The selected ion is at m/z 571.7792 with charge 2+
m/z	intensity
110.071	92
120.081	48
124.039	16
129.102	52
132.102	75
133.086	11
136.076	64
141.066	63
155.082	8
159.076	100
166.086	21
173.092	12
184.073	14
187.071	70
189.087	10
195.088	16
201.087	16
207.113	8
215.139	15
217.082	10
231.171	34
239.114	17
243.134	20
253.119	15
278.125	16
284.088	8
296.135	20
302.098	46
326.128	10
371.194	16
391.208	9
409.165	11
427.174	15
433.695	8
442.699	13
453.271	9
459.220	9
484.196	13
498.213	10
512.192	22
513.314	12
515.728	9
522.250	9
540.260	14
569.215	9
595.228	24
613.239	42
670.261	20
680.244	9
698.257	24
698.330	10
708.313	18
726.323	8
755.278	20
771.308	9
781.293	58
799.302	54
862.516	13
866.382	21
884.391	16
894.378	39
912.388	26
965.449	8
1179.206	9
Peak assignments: 132.102 -> y1 +L, 231.171 -> y2 +V, 187.071 -> b2 +GE, 302.098 -> b3 +D, 698.257 -> b7, 799.302 -> b8 +T, 912.388 -> b9 +I, 284.088 -> b3-18, 680.244 -> b7-18, 781.293 -> b8-18, 894.378 -> b9-18, 159.076 -> a2, 670.261 -> a7, 771.308 -> a8, 884.391 -> a9, 195.088 -> int GH, 215.139 -> int TI, 239.114 -> int HT, 278.125 -> int GHT-18, 296.135 -> int GHT, 326.128 -> int MGH, 427.174 -> int MGHT, 110.071 -> Imm-H
Top candidate: GEDAMGHTIVL
Reliability: 99%
Modifications: none
Molecular formula: C48H79N13O17S
Share of listed intensity explained: 52%
From protein: GTPase IMAP family member 2 (GIMAP2, Q9UG22)
Location: 134-144
Measured neutral mass: 1141.544 Da

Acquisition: Sample: Homo sapiens. Enzyme field: none; sample not digested. For these measurements the instrument was orbitrap.